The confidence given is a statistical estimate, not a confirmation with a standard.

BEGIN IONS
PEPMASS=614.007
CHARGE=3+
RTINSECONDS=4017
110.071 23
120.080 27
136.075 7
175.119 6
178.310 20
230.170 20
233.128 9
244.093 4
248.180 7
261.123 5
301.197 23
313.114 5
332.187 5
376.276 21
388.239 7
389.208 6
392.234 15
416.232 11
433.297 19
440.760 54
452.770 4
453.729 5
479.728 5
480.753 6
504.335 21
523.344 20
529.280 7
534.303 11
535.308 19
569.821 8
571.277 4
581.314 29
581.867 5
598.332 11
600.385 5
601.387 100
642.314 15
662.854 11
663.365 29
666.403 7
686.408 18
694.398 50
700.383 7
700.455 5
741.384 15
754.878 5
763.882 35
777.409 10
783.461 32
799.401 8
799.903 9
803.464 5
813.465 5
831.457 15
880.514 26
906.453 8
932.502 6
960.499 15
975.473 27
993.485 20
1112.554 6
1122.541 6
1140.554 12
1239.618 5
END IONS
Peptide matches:
1. [TMT6plex]-SAFQNESFVPAGK[TMT6plex] (confidence 0.99)
Modified residues: a TMT 6/10/11-plex tag on the N-terminus and a TMT 6/10/11-plex tag on K13 | Elemental formula: C78[13C]8H132N18[15N]2O24 | Monoisotopic mass: 1838.9932 Da | Cleavages seen: 11 of 12 | Neutral mass: 1838.999 Da
Ions assigned: 376.276 -> y1; 433.297 -> y2; 504.335 -> y3; 601.387 -> y4; 301.197 -> y4^2; 700.455 -> y5; 388.239 -> b2; 535.308 -> b3; 663.365 -> b4; 777.409 -> b5; 906.453 -> b6; 993.485 -> b7; 1140.554 -> b8; 1239.618 -> b9; 975.473 -> b7-H2O; 1122.541 -> b8-H2O; 1112.554 -> a8; 120.080 -> immonium F; 230.170 -> tag ion
Probably co-isolated: [TMT6plex]-STYIHEPPYFK[TMT6plex] (3+, m/z 614.01): 523.344 -> y2; 581.314 -> b3; 686.408 -> y3; 694.398 -> b4; 783.461 -> y4; 831.457 -> b5; 880.514 -> y5; 960.499 -> b6

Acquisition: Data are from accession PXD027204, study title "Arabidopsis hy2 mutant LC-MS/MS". The sample comes from Arabidopsis thaliana. Sample conditions: strain: Col-4; material: seedlings; genotype: wild type; medium: half-strength Murashige and Skoog, 1% sucrose, agar; fraction: 5. Digestion enzyme: trypsin. Instrument and fragmentation method: Orbitrap Fusion Lumos, HCD.